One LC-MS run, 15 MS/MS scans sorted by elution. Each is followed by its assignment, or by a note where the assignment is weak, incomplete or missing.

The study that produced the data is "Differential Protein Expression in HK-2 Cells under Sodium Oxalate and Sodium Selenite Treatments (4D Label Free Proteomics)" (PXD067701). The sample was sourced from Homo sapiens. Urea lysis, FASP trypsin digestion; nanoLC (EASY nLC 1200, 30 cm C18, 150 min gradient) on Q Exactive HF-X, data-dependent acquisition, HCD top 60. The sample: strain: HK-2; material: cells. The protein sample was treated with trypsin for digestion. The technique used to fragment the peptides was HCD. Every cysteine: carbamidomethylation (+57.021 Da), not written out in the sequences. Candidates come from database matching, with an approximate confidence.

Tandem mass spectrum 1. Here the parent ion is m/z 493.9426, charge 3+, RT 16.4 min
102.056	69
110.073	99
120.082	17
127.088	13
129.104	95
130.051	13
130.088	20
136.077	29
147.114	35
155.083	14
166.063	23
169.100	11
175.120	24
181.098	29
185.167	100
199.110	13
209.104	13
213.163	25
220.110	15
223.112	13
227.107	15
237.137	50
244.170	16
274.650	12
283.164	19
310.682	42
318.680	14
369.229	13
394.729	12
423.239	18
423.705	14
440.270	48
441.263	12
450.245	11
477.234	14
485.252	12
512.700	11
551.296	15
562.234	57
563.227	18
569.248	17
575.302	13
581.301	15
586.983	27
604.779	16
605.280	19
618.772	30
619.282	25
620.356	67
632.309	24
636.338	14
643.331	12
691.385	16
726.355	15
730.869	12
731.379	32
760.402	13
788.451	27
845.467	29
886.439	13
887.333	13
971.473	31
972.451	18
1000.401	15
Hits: no confident match

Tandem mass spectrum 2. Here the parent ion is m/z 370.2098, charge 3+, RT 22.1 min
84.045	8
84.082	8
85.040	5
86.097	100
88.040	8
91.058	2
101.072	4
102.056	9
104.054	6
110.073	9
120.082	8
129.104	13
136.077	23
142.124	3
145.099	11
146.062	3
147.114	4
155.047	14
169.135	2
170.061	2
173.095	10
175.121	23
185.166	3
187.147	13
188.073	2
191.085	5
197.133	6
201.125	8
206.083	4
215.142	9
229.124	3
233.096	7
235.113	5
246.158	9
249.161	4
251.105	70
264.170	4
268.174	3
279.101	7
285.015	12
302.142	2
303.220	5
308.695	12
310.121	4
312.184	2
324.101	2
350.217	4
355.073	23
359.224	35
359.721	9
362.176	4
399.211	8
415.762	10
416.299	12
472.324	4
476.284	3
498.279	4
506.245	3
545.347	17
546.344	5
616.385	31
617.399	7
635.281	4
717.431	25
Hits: unassigned

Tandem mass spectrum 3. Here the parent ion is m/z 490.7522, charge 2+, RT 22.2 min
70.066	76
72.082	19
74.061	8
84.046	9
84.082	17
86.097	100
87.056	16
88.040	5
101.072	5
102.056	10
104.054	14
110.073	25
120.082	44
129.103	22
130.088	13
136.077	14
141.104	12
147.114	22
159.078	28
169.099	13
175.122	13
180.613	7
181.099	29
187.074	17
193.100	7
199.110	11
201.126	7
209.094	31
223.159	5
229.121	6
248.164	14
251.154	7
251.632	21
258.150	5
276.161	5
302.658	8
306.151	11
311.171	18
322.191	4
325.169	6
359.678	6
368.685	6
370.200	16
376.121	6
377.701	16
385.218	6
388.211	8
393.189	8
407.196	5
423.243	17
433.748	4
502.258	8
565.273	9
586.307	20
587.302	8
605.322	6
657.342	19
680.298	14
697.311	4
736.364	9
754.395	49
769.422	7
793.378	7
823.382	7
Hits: none found

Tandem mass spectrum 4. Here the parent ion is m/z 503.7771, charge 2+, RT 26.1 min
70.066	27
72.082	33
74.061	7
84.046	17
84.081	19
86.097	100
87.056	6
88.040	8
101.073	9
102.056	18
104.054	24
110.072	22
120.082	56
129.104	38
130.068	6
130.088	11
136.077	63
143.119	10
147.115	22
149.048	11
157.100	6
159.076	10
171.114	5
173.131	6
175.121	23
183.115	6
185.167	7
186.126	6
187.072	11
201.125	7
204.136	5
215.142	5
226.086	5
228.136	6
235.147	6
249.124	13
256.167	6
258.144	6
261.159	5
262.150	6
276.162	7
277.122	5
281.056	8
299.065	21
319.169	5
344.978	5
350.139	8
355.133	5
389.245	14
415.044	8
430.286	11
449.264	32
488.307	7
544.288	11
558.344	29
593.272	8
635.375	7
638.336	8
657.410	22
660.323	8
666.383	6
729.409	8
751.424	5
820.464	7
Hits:
1) DAYVQALAR [fair, 65%]
Interpreted peaks:
70.066	27	?
72.082	33	V immonium
74.061	7	?
84.046	17	Q-NH3 immonium
84.081	19	?
86.097	100	L/I immonium
87.056	6	?
88.040	8	a1+
101.073	9	Q immonium
102.056	18	?
104.054	24	?
110.072	22	?
120.082	56	?
129.104	38	?
130.068	6	?
130.088	11	?
136.077	63	Y immonium
143.119	10	?
147.115	22	?
149.048	11	?
157.100	6	?
159.076	10	a2+
171.114	5	?
173.131	6	?
175.121	23	y1+
183.115	6	?
185.167	7	?
186.126	6	?
187.072	11	b2+
201.125	7	?
204.136	5	?
215.142	5	?
226.086	5	?
228.136	6	?
235.147	6	?
249.124	13	?
256.167	6	ALA internal
258.144	6	?
261.159	5	?
262.150	6	?
276.162	7	?
277.122	5	?
281.056	8	?
299.065	21	?
319.169	5	?
344.978	5	?
350.139	8	b3+
355.133	5	?
389.245	14	?
415.044	8	?
430.286	11	y4+
449.264	32	?
488.307	7	?
544.288	11	?
558.344	29	y5+
593.272	8	?
635.375	7	?
638.336	8	?
657.410	22	y6+
660.323	8	?
666.383	6	?
729.409	8	?
751.424	5	?
820.464	7	y7+

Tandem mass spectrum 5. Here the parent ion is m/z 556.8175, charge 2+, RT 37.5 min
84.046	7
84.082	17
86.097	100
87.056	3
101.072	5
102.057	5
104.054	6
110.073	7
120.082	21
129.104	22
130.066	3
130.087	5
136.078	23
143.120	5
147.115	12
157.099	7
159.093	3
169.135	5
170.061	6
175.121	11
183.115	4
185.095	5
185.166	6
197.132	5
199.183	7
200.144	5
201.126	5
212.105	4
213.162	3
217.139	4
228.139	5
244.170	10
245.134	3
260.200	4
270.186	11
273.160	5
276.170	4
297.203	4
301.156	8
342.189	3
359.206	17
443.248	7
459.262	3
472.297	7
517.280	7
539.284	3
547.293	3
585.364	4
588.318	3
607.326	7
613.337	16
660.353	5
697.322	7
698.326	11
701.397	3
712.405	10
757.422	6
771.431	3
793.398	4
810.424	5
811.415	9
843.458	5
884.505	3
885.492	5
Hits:
1) GVLMVGPPGTGK [fair, 80%]
Interpreted peaks:
84.046	7	?
84.082	17	K-NH3 immonium
86.097	100	L/I immonium
87.056	3	?
101.072	5	?
102.057	5	?
104.054	6	M immonium
110.073	7	?
120.082	21	?
129.104	22	a2+
130.066	3	?
130.087	5	y1-NH3+
136.078	23	?
143.120	5	?
147.115	12	y1+
157.099	7	b2+
159.093	3	?
169.135	5	?
170.061	6	?
175.121	11	?
183.115	4	?
185.095	5	?
185.166	6	?
197.132	5	?
199.183	7	?
200.144	5	?
201.126	5	?
212.105	4	?
213.162	3	?
217.139	4	?
228.139	5	?
244.170	10	?
245.134	3	?
260.200	4	?
270.186	11	b3+
273.160	5	?
276.170	4	?
297.203	4	?
301.156	8	?
342.189	3	?
359.206	17	?
443.248	7	?
459.262	3	y5+
472.297	7	?
517.280	7	?
539.284	3	y6-NH3+
547.293	3	?
585.364	4	?
588.318	3	?
607.326	7	?
613.337	16	y7+
660.353	5	?
697.322	7	?
698.326	11	?
701.397	3	?
712.405	10	y8+
757.422	6	?
771.431	3	?
793.398	4	?
810.424	5	?
811.415	9	?
843.458	5	y9+
884.505	3	?
885.492	5	?

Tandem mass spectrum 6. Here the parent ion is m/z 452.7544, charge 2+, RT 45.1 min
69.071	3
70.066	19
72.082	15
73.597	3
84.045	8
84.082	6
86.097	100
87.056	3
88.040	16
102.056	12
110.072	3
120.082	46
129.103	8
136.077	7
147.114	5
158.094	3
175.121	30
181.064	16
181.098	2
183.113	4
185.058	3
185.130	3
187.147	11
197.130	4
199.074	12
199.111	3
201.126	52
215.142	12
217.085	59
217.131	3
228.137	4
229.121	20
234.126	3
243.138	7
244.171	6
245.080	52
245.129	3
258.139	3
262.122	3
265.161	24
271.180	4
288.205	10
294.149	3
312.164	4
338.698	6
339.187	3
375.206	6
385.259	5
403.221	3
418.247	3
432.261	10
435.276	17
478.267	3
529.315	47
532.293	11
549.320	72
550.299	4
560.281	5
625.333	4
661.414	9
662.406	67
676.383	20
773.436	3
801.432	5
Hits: no confident match

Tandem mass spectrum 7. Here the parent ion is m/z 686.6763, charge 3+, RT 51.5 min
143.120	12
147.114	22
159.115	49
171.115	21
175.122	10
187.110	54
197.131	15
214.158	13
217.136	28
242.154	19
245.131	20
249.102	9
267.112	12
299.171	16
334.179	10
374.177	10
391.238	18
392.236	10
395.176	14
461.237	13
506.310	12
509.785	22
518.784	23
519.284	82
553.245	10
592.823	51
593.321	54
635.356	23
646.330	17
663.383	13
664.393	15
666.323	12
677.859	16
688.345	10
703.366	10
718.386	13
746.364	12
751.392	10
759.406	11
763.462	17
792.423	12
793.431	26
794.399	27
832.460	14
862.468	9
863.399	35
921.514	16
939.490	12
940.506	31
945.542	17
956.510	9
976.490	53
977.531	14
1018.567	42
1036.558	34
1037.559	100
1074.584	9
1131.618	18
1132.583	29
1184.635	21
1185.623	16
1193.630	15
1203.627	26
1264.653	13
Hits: no confident match

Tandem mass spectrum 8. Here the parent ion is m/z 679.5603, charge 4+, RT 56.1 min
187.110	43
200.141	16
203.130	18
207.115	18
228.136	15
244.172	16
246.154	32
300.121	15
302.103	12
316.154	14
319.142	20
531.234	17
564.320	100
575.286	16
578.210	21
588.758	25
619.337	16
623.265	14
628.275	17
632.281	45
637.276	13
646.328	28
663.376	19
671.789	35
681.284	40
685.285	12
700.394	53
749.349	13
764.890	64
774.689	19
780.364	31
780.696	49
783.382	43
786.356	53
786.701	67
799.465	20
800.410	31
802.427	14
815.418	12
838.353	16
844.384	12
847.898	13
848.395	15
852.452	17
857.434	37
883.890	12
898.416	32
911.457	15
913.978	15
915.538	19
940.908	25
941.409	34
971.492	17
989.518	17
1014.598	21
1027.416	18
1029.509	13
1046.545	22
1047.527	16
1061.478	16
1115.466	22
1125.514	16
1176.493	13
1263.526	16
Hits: no peptide assigned

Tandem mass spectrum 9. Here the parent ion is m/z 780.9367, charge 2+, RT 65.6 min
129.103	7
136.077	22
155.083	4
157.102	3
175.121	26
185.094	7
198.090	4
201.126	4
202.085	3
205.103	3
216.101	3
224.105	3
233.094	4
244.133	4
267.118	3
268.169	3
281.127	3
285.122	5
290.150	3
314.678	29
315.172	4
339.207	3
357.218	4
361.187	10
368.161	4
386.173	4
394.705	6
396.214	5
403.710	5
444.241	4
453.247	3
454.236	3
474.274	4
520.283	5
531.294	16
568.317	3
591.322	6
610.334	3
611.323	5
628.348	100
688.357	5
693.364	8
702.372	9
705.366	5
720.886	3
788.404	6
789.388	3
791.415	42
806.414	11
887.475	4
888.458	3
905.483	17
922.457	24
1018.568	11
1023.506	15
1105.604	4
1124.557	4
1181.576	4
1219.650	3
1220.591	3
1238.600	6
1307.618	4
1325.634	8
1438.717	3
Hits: no confident match

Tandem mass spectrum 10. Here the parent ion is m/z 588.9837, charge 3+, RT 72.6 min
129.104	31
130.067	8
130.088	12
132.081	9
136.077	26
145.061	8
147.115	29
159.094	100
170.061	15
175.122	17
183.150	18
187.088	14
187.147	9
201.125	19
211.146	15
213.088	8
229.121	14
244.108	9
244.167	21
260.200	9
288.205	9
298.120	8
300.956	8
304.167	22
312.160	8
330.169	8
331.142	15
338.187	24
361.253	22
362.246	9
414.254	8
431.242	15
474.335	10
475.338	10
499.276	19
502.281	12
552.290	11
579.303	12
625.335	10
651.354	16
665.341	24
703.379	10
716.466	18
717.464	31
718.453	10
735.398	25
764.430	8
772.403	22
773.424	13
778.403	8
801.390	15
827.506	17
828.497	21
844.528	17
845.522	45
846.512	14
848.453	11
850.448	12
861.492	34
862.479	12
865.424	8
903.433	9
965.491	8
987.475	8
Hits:
1) SGGHTPKALPGPGGSM[+15.9949]GLK [speculative, 30%]
Interpreted peaks:
129.104	31	y1-H2O+
130.067	8	?
130.088	12	y1-NH3+
132.081	9	?
136.077	26	?
145.061	8	b2+
147.115	29	y1+
159.094	100	?
170.061	15	?
175.122	17	?
183.150	18	?
187.088	14	?
187.147	9	?
201.125	19	?
211.146	15	?
213.088	8	?
229.121	14	?
244.108	9	?
244.167	21	?
260.200	9	y2+
288.205	9	?
298.120	8	?
300.956	8	?
304.167	22	?
312.160	8	?
330.169	8	?
331.142	15	?
338.187	24	?
361.253	22	?
362.246	9	?
414.254	8	?
431.242	15	?
474.335	10	?
475.338	10	?
499.276	19	?
502.281	12	b11++
552.290	11	?
579.303	12	b13++
625.335	10	?
651.354	16	?
665.341	24	b7+
703.379	10	?
716.466	18	?
717.464	31	?
718.453	10	?
735.398	25	?
764.430	8	?
772.403	22	?
773.424	13	y16-H2O++
778.403	8	?
801.390	15	y9-H2O+
827.506	17	?
828.497	21	?
844.528	17	?
845.522	45	?
846.512	14	?
848.453	11	?
850.448	12	?
861.492	34	?
862.479	12	?
865.424	8	?
903.433	9	?
965.491	8	?
987.475	8	?

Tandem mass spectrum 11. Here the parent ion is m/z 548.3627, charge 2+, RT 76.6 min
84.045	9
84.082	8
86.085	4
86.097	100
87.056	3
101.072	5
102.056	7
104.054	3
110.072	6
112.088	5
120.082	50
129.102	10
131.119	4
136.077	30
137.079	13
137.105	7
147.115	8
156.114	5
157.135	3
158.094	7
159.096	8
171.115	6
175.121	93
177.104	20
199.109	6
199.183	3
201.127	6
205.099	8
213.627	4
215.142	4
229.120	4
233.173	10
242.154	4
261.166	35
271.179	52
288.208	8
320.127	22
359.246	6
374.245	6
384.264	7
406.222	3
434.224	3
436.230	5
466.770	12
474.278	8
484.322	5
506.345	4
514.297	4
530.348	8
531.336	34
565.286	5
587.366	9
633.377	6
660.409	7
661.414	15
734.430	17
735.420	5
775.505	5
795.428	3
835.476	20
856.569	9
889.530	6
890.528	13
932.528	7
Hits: no peptide assigned

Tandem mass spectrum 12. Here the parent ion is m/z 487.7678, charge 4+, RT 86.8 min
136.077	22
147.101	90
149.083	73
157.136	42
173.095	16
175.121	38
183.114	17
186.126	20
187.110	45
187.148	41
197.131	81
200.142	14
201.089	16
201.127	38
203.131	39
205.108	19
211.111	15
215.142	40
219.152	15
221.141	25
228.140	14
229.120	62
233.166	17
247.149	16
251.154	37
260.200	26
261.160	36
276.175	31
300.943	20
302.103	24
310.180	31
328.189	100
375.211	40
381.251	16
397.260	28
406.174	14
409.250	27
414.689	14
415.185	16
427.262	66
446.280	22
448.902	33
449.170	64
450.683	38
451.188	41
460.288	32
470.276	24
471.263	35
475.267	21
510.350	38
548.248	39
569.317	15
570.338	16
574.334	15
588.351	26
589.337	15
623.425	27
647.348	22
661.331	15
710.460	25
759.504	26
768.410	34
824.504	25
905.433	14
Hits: unassigned

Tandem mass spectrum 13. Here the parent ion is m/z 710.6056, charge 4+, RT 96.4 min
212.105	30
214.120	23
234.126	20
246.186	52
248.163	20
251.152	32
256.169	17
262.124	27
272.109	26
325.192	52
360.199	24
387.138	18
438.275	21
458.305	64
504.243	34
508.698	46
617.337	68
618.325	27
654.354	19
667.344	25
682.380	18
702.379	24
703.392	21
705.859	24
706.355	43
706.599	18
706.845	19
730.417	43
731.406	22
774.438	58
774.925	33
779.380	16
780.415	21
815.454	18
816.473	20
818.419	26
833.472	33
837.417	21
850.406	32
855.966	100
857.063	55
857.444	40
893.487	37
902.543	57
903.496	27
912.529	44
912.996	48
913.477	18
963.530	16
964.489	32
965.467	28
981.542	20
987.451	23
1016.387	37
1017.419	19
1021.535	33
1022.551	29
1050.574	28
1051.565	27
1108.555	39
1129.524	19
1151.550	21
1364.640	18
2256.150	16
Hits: unassigned

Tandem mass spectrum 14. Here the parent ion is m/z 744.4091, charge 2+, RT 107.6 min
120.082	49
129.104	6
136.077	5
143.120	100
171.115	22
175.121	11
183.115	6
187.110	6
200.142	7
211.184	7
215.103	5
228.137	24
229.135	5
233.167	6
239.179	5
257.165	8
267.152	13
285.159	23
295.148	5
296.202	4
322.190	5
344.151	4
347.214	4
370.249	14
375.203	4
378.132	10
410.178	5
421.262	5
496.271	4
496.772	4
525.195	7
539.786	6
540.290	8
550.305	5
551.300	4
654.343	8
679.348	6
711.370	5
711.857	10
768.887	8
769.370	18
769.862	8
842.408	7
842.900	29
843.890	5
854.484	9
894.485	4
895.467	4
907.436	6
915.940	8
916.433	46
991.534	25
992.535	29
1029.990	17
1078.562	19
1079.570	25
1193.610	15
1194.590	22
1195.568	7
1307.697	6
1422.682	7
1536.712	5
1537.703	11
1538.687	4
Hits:
1) HALQRLLCSSFR [speculative, 35%]
Interpreted peaks:
120.082	49	F immonium
129.104	6	?
136.077	5	?
143.120	100	?
171.115	22	?
175.121	11	y1+
183.115	6	?
187.110	6	?
200.142	7	?
211.184	7	?
215.103	5	?
228.137	24	?
229.135	5	?
233.167	6	?
239.179	5	?
257.165	8	?
267.152	13	?
285.159	23	?
295.148	5	?
296.202	4	?
322.190	5	b3+
344.151	4	?
347.214	4	?
370.249	14	?
375.203	4	?
378.132	10	?
410.178	5	?
421.262	5	?
496.271	4	?
496.772	4	b8++
525.195	7	?
539.786	6	?
540.290	8	b9++
550.305	5	?
551.300	4	?
654.343	8	?
679.348	6	?
711.370	5	?
711.857	10	?
768.887	8	?
769.370	18	y6+
769.862	8	?
842.408	7	?
842.900	29	?
843.890	5	?
854.484	9	?
894.485	4	?
895.467	4	?
907.436	6	?
915.940	8	?
916.433	46	?
991.534	25	?
992.535	29	b8+
1029.990	17	?
1078.562	19	?
1079.570	25	b9+
1193.610	15	?
1194.590	22	?
1195.568	7	?
1307.697	6	?
1422.682	7	?
1536.712	5	?
1537.703	11	?
1538.687	4	?

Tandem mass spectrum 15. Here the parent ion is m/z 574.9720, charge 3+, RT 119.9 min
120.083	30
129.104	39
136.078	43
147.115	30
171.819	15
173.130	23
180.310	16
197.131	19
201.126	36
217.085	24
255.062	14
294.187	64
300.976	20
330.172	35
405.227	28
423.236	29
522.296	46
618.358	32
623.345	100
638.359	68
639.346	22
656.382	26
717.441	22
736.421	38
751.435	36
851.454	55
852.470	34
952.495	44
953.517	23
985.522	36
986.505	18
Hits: no peptide assigned